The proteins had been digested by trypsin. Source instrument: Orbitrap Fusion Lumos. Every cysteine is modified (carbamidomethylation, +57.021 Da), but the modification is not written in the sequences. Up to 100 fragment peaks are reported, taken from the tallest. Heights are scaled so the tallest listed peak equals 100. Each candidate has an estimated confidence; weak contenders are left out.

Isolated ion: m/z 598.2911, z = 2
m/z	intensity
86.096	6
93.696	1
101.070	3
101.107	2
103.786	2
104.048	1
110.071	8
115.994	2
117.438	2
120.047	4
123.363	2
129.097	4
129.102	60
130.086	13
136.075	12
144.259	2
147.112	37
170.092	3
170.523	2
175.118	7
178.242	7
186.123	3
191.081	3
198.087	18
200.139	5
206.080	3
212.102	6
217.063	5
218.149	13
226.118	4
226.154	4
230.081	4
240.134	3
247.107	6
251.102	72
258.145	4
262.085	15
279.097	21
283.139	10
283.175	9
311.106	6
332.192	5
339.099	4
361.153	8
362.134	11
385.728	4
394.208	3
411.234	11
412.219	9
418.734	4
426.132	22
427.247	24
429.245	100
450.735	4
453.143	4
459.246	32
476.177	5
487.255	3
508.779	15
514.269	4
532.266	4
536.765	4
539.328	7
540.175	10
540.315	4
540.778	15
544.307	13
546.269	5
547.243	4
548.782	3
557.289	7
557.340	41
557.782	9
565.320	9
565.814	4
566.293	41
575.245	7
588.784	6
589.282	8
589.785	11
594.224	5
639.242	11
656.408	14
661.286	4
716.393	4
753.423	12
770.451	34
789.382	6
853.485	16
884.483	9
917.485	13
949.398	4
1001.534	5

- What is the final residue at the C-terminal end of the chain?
  Lysine [K].

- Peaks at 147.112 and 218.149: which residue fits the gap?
  The step is 71.037; alanine (A) has residue mass 71.037 and matches it.

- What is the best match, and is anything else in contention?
  DYM(ox)NVKPNAK, confident, 99%

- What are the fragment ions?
  147.112 [y1]; 218.149 [y2]; 332.192 [y3]; 429.245 [y4]; 557.340 [y5]; 656.408 [y6]; 770.451 [y7]; 385.728 [y7^2]; 917.485 [y8]; 459.246 [y8^2]; 540.778 [y9^2]; 279.097 [b2]; 426.132 [b3]; 540.175 [b4]; 639.242 [b5]; 129.102 [y1-18]; 130.086 [y1-17]; 200.139 [y2-18]; 411.234 [y4-18]; 412.219 [y4-17]; 540.315 [y5-17]; 753.423 [y7-17]; 853.485 [y8-64]; 427.247 [y8-64^2]; 450.735 [y8-17^2]; 508.779 [y9-64^2]; 532.266 [y9-17^2]; 362.134 [b3-64]; 476.177 [b4-64]; 575.245 [b5-64]; 251.102 [a2]; 566.293 [parent-64^2]; 589.282 [parent-18^2]; 212.102 [int(PN)]; 226.154 [int(KP)]; 262.085 [int(M(ox)N)]; 283.139 [int(PNA)]; 311.106 [int(YM(ox))]; 361.153 [int(M(ox)NV)]; 101.107 [Imm-K]; 136.075 [Imm-Y]; 589.785 [parent-18^2+i]

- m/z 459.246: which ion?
  That peak, m/z 459.246, is y8^2: the last 8 residues (MNVKPNAK), charge 2+.

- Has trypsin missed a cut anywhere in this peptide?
  Missed cleavages: none.

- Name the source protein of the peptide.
  DUF3417 domain-containing protein (CTM62_06735, A0A2D3L7M1), residues 97 to 106 (shared; other genes: 11).

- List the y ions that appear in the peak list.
  y1, y2, y3, y4, y5, y6, y7, y8 and y9.